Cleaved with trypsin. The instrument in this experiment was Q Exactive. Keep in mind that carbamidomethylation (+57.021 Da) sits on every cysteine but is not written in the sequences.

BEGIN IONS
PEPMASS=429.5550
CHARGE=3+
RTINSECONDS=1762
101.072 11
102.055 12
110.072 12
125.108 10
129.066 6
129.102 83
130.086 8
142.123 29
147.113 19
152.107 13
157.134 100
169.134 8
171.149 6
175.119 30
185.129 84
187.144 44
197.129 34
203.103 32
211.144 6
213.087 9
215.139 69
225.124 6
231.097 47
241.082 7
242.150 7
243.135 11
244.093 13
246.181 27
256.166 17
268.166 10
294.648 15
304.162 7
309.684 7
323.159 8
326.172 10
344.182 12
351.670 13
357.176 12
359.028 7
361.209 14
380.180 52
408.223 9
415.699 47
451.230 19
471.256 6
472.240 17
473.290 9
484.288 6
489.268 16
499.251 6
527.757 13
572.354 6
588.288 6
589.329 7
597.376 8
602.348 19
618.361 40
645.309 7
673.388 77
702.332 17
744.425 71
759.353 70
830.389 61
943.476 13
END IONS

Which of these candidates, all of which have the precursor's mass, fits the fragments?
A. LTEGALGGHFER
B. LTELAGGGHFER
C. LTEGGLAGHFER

Choice B, LTELAGGGHFER.

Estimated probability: 0.99
Labelled peaks: 175.12 = y1+; 304.16 = y2+; 451.23 = y3+; 588.29 = y4+; 294.65 = y4++; 645.31 = y5+; 323.16 = y5++; 702.33 = y6+; 351.67 = y6++; 759.35 = y7+; 380.18 = y7++; 830.39 = y8+; 415.70 = y8++; 943.48 = y9+; 472.24 = y9++; 215.14 = b2+; 344.18 = b3+; 527.76 = y10-H2O++; 197.13 = b2-H2O+; 326.17 = b3-H2O+; 187.14 = a2+; 242.15 = internal LAG; 102.06 = imm. E; 110.07 = imm. H
Likely co-fragmented peptide: IAALQDVK/2 at m/z 429.26, with 147.11 = y1+; 185.13 = b2+; 246.18 = y2+; 256.17 = b3+; 361.21 = y3+; 489.27 = y4+; 602.35 = y5+; 673.39 = y6+; 744.43 = y7+